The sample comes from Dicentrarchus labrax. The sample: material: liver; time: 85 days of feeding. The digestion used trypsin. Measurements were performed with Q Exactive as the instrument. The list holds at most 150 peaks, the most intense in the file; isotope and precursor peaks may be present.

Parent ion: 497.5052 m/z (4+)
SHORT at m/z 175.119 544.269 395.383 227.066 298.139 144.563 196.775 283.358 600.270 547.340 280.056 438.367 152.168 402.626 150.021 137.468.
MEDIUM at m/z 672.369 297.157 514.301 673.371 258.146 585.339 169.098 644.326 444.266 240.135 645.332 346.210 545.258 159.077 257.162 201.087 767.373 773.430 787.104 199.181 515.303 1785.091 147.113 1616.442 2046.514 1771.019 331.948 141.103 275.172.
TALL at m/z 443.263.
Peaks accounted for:
147.11	y1 +K
275.17	y2 +Q
346.21	y3 +A
443.26	y4 +P
514.30	y5 +A
585.34	y6 +A
672.37	y7 +S
258.15	b2 +KE
545.26	b5 +TGE
644.33	b6 +V
544.27	b10²⁺
257.16	y2-H2O
240.14	b2-H2O
141.10	internal-AP-CO
159.08	internal-TG
169.10	internal-AP
201.09	internal-AE
297.16	internal-PAQ
444.27	y4 13C
515.30	y5 13C
645.33	b6 13C
673.37	y7 13C
Possible sequences: {"KETGEVKAEDEVSAAPAQK": "99%"}
Mods: none
Calculated monoisotopic mass: 1985.9906 Da
Mass error: +0.6 ppm
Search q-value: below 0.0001
Species: Dicentrarchus labrax
Measured neutral mass: 1985.992 Da
Residues the ladder does not order: K1-E2, T3-E5, K7-D10, E11-V12